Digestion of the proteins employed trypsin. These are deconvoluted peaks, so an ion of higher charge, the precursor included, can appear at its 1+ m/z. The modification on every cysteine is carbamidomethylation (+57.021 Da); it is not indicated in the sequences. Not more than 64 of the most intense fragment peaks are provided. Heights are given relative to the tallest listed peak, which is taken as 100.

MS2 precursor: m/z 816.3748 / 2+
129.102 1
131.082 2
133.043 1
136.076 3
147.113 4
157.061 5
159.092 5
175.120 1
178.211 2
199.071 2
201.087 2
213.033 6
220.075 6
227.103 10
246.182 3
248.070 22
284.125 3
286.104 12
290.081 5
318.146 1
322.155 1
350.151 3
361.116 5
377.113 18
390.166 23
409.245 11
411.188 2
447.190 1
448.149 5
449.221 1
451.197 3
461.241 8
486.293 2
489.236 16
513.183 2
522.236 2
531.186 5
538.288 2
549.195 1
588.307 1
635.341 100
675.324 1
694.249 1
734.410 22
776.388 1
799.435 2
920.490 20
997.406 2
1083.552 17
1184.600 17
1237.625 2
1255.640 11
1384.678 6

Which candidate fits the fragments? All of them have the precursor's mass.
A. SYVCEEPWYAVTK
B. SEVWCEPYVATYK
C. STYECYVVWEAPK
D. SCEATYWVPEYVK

Answer: D (SCEATYWVPEYVK).

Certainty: very high, 99%
Peaks accounted for: [(147.113, "y1"), (246.182, "y2"), (409.245, "y3"), (538.288, "y4"), (635.341, "y5"), (734.410, "y6"), (920.490, "y7"), (1083.552, "y8"), (1184.600, "y9"), (1255.640, "y10"), (1384.678, "y11"), (248.070, "b2"), (377.113, "b3"), (448.149, "b4"), (549.195, "b5"), (997.406, "b8"), (129.102, "y1-H2O"), (1237.625, "y10-H2O"), (531.186, "b5-H2O"), (694.249, "b6-H2O"), (220.075, "a2"), (201.087, "int. EA"), (227.103, "int. PE"), (290.081, "int. CE"), (322.155, "int. YW-CO"), (350.151, "int. YW"), (361.116, "int. CEA"), (390.166, "int. PEY"), (449.221, "int. YWV"), (451.197, "int. TYW"), (489.236, "int. VPEY"), (522.236, "int. ATYW"), (133.043, "Imm-C(cam)"), (136.076, "Imm-Y"), (159.092, "Imm-W")]